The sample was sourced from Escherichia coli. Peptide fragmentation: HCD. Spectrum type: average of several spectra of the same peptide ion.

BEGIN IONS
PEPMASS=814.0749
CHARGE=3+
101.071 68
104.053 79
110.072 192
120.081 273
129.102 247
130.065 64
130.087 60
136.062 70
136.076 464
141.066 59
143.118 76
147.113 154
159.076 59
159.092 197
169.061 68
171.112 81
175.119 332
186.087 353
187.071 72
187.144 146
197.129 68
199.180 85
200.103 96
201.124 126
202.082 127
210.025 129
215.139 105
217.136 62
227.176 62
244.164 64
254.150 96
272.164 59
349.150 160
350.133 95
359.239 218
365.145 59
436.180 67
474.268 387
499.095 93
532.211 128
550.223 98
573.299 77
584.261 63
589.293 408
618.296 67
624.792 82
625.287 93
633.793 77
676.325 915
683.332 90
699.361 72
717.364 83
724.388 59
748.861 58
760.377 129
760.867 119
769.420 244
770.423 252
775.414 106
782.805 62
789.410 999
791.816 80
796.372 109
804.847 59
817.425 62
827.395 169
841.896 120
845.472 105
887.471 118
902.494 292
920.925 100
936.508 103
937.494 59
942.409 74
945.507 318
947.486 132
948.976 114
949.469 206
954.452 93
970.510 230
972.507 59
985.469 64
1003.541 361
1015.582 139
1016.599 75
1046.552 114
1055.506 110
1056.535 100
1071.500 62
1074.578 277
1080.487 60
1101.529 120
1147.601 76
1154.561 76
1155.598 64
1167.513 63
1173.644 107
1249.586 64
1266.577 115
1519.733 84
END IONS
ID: ANYSN(+0.98)PPAHGASVVATILSN(+0.98)DALR
Confidence: 99%
Runners-up: none
Elemental formula: C105H166N30O37 | Share of listed intensity explained: 52% | Protein match: Aspartate aminotransferase (aspC, P00509) | Location: 281-304 | Order not shown by the fragments: A1-N2, P6-V13, A22-L23
Labelled peaks: {"y7": 789.410, "y6": 676.325, "immonium Y": 136.076, "y5": 589.293, "y4": 474.268, "y9": 1003.541, "b2": 186.087, "y1": 175.119, "y19++": 945.507, "y8": 902.494, "y10": 1074.578, "y3": 359.239, "immonium H": 110.072, "b3": 349.150, "TI-CO internal": 187.144, "LS internal": 201.124, "b16-H2O++": 760.867, "y11": 1173.644, "TI internal": 215.139, "y19-H2O++": 936.508, "VAT-H2O internal": 254.150, "b13-H2O++": 625.287, "IL-CO internal": 199.180, "VA internal": 171.112, "VA-CO internal": 143.118, "DA internal": 187.071, "b2-NH3": 169.061, "TI-H2O internal": 197.129, "b4": 436.180, "IL internal": 227.176, "NYS internal": 365.145, "AS internal": 159.076, "VAT internal": 272.164, "AS-H2O internal": 141.066}